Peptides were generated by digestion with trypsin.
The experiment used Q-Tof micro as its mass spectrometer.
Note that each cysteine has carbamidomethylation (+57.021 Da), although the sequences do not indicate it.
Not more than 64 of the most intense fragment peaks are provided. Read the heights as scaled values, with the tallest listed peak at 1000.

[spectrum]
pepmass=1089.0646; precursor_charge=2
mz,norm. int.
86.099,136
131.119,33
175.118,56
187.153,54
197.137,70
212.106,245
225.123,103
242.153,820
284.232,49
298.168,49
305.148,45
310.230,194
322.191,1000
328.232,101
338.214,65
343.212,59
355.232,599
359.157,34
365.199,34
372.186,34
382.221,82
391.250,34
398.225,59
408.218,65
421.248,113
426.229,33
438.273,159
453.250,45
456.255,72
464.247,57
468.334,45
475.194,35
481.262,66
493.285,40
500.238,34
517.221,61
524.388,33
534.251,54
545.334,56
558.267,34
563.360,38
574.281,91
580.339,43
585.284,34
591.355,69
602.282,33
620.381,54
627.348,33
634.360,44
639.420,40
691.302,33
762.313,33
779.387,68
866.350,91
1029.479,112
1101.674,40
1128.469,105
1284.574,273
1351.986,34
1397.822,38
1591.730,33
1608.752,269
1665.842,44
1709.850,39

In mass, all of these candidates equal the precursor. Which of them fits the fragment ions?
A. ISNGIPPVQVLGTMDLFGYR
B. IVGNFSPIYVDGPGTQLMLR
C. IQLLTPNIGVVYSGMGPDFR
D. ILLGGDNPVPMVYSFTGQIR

Choose C, IQLLTPNIGVVYSGMGPDFR. Match counts for b and y ions: 2 for A, 1 for B, 11 for C and 1 for D.

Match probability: 0.99
Ions assigned:
86.099 imm(L/I)
175.118 y1
212.106 internal PN
225.123 b2-NH3
242.153 b2
305.148 y2-NH3
322.191 y2
338.214 b3-NH3
355.232 b3
426.229 internal LTPN
468.334 b4
517.221 y4-NH3
534.251 y4
574.281 y5-NH3
580.339 internal PNIGVV
762.313 y7-NH3
866.350 y8
1029.479 y9
1128.469 y10
1284.574 y12
1591.730 y15-NH3
1608.752 y15
1709.850 y16